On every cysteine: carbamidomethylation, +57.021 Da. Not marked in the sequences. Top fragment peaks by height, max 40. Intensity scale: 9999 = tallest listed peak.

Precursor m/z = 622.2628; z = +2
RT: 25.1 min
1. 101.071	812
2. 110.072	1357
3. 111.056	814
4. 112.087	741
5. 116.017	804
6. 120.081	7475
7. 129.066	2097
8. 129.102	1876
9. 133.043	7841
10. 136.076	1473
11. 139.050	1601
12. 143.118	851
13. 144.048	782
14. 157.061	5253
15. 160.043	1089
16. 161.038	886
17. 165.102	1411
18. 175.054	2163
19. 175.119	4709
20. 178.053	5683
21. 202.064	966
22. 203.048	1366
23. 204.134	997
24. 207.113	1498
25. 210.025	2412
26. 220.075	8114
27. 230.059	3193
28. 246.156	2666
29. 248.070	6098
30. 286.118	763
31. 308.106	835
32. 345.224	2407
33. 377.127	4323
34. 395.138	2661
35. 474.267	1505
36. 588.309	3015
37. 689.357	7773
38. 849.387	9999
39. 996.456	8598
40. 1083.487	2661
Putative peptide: CSFCTNEVAR - 99%
PTMs: only the fixed ones; Molecular formula: C49H78N16O18S2; Theoretical neutral mass: 1242.5121 Da; Mass error: -0.9 ppm; Bonds covered: 9 of 9; Neutral mass: 1242.511 Da; Residues whose order the peaks leave open: none
Fragment assignments:
849.387 y7
996.456 y8
220.075 a2
133.043 a1
689.357 y6
120.081 imm. F
248.070 b2
175.119 y1
377.127 b3-H2O
230.059 b2-H2O
588.309 y5
246.156 y2
395.138 b3
1083.487 y9
345.224 y3
474.267 y4
308.106 int(FC)
112.087 imm. R-NH3

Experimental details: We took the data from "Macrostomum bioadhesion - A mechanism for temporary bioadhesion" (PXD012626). organism=Macrostomum lignano. The sample: strain: DV1; material: adhesive footprints. Protein digestion was performed with trypsin. The peptide ions were fragmented by HCD; the mass spectrometer was Q Exactive.